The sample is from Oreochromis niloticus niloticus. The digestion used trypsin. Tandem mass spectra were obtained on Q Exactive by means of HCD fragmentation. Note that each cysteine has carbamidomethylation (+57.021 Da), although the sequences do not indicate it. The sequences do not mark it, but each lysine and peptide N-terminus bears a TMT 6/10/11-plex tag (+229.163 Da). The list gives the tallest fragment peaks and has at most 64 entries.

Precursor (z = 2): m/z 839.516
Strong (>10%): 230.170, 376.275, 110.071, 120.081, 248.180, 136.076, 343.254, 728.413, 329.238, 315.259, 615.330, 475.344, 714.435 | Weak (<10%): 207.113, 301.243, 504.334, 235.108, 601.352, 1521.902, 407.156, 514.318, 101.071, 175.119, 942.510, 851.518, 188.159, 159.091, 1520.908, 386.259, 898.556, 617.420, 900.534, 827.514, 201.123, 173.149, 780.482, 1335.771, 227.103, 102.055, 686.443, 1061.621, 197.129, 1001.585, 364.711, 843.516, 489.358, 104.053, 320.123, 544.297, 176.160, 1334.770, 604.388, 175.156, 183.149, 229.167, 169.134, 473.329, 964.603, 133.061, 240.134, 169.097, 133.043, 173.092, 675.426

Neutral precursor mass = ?
In daltons, 1677.017, from (m/z − 1.00728) × 2.

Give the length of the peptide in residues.
It has 11 residues.

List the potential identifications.
VGQSIIAYLQK
Conf.: very strong

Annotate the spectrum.
immonium Q = 101.071, immonium Y = 136.076, tag ion = 230.170, a1 = 301.243, b1 = 329.238, y1 = 376.275, b2 = 386.259, y2 = 504.334, b3 = 514.318, b4 = 601.352, y3 = 617.420, a5 = 686.443, b5 = 714.435, y4 = 780.482, b6 = 827.514, y5 = 851.518, b7 = 898.556, y6 = 964.603, b8 = 1061.621

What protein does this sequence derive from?
Coatomer subunit alpha (COPA, I3KDA2), residues 621 to 631.